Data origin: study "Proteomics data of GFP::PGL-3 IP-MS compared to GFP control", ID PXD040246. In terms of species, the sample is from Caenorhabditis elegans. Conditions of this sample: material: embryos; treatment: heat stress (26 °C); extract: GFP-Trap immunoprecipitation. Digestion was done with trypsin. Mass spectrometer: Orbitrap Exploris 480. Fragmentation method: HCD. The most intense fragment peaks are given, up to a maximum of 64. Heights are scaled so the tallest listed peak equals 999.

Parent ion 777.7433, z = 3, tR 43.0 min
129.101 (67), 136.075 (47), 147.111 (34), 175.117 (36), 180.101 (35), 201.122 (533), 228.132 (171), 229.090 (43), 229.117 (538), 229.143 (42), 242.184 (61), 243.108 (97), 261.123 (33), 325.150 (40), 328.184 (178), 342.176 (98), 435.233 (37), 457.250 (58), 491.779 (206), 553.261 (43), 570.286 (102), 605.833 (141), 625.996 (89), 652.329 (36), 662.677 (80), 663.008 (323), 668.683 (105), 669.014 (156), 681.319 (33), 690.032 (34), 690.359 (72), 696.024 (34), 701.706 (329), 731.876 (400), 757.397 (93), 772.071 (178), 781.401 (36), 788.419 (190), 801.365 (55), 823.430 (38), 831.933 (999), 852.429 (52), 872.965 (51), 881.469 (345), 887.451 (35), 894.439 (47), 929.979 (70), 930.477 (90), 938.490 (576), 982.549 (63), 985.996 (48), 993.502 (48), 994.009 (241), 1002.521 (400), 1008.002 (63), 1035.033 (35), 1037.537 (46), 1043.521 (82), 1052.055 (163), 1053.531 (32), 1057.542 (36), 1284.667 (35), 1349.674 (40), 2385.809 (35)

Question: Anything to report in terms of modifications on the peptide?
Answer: Negative.

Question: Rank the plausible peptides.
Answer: DIVQNVSLHDLDIANARPQGR
Reliability: 99%

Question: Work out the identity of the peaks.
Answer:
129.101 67 none
136.075 47 none
147.111 34 none
175.117 36 y1
180.101 35 none
201.122 533 a2
228.132 171 int VQ
229.090 43 none
229.117 538 b2
229.143 42 none
242.184 61 none
243.108 97 int QN
261.123 33 none
325.150 40 none
328.184 178 b3
342.176 98 int VQN
435.233 37 y8(2+)
457.250 58 y4
491.779 206 y9(2+)
553.261 43 b5-NH3
570.286 102 b5
605.833 141 y11(2+)
625.996 89 none
652.329 36 b6-NH3
662.677 80 none
663.008 323 none
668.683 105 y18(3+)
669.014 156 y18(3+)+i
681.319 33 none
690.032 34 none
690.359 72 none
696.024 34 none
701.706 329 y19(3+)
731.876 400 b13(2+)
757.397 93 none
772.071 178 precursor-NH3(3+)
781.401 36 y7-NH3
788.419 190 y14(2+)
801.365 55 none
823.430 38 y15-NH3(2+)
831.933 999 y15(2+)
852.429 52 y8-NH3
872.965 51 y16-NH3(2+)
881.469 345 y16(2+)
887.451 35 none
894.439 47 none
929.979 70 y17-NH3(2+)
930.477 90 y17-NH3(2+)+i
938.490 576 y17(2+)
982.549 63 y9
985.996 48 none
993.502 48 y18-H2O(2+)
994.009 241 y18-NH3(2+)
1002.521 400 y18(2+)
1008.002 63 none
1035.033 35 none
1037.537 46 none
1043.521 82 none
1052.055 163 y19(2+)
1053.531 32 none
1057.542 36 none
1284.667 35 none
1349.674 40 b12
2385.809 35 none